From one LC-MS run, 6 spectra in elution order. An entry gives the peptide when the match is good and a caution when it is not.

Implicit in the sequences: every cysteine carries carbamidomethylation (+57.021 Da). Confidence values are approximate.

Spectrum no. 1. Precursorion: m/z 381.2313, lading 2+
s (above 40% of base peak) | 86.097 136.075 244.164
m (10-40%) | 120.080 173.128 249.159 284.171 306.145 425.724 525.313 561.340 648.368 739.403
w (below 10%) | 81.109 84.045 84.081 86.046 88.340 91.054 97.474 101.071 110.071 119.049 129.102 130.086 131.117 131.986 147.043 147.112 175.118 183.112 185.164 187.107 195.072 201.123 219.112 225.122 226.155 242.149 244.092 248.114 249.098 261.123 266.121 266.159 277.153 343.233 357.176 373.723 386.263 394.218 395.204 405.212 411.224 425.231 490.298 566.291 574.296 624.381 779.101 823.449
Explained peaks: immonium K-NH3 at 84.081 | immonium L/I at 86.097 | immonium F at 120.080 | y1-H2O+ at 129.102 | y1-NH3+ at 130.086 | y1+ at 147.112 | a2+ at 173.128 | b2-H2O+ at 183.112 | b2+ at 201.123 | AF internal at 219.112 | y2-H2O+ at 226.155 | y2+ at 244.164 | SAF internal at 306.145 | y3+ at 343.233 | SAFV internal at 405.212 | y4+ at 490.298 | y5+ at 561.340 | y6+ at 648.368
Ranking:
1. ISAFVPK [99%]
Modifications: none
Calculated mass: 760.4483 Da

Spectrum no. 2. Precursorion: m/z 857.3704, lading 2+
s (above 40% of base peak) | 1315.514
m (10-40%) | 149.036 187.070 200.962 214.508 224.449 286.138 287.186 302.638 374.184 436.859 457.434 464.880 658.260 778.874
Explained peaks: b2+ at 187.070 | b3+ at 286.138 | y10++ at 658.260 | y10+ at 1315.514
Ranking:
1. GEVIPCEEEM[Oxidation]DVYK [60%]

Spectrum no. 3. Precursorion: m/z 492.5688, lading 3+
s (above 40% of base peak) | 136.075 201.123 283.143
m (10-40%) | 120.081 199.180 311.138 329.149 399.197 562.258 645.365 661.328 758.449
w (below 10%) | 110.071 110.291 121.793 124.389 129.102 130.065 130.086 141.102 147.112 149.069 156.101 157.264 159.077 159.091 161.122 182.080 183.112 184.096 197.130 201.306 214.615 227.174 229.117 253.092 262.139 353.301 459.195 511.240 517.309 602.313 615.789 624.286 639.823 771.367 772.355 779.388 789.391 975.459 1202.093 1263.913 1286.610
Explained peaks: immonium H at 110.071 | y1-H2O+ at 129.102 | y1-NH3+ at 130.086 | immonium Y at 136.075 | y1+ at 147.112 | immonium W at 159.091 | a2+ at 201.123 | b2+ at 229.117 | y2+ at 262.139 | y3+ at 399.197 | TGNW internal at 459.195 | y4+ at 562.258 | y10++ at 624.286 | y5+ at 661.328 | y6-NH3+ at 772.355 | y6+ at 789.391 | y7+ at 975.459
Ranking:
1. DLTGNWQVYHDK [99%]
Modifications: none
Calculated mass: 1474.6841 Da
Species: Paramecium tetraurelia

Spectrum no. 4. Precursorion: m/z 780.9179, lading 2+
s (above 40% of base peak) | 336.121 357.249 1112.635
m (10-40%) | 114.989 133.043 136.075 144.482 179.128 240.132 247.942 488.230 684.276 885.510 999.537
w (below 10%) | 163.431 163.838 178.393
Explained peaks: b3+ at 336.121 | y3+ at 357.249 | y9+ at 885.510 | y10+ at 999.537 | y11+ at 1112.635
Ranking:
1. STM[Oxidation]ILNSDGVAVPLK [90%]
Modifications: oxidation on M3
Calculated mass: 1559.8229 Da

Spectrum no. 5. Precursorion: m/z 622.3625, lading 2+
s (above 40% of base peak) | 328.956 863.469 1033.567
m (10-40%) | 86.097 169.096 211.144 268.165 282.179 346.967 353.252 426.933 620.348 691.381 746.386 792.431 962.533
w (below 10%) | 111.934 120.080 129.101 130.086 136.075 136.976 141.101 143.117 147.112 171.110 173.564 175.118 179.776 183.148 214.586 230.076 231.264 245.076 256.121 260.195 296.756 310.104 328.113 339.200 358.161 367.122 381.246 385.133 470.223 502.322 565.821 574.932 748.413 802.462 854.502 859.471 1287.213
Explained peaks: immonium L/I at 86.097 | immonium F at 120.080 | PA-CO internal at 141.101 | AV-CO internal at 143.117 | PA internal at 169.096 | AV internal at 171.110 | y1+ at 175.118 | a2+ at 183.148 | b2+ at 211.144 | PAV internal at 268.165 | b3+ at 282.179 | PAVA internal at 339.200 | a4+ at 353.252 | b4+ at 381.246 | y11++ at 565.821 | y5+ at 620.348 | y6+ at 691.381 | y7+ at 792.431 | y8+ at 863.469 | y9+ at 962.533 | y10+ at 1033.567
Ranking:
1. LPAVATAANLFR [99%]
Modifications: none
Calculated mass: 1242.7085 Da

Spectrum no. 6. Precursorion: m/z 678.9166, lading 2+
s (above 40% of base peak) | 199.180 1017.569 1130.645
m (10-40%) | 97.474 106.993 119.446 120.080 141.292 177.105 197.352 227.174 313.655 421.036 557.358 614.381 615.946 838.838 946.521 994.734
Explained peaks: immonium F at 120.080 | a2+ at 199.180 | b2+ at 227.174 | y5+ at 557.358 | y6+ at 614.381 | y9+ at 946.521 | y10+ at 1017.569 | y11+ at 1130.645
Ranking:
1. IILAGFQGPIVTK [90%]
Modifications: none
Calculated mass: 1355.8177 Da
Species: Paramecium tetraurelia

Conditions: The biological source of the sample is Paramecium tetraurelia. The study asks how the Paramecium PiggyMac (Pgm) domesticated transposase and its PgmL partners are targeted during programmed DNA elimination. Proximity labelling proteomes of Pgm and PgmL4a revealed condensin I subunits, and immunoprecipitations of a developmental condensin tested its physical links to the cleavage machinery. Protease: trypsin. Acquisition instrument: timsTOF Pro 2.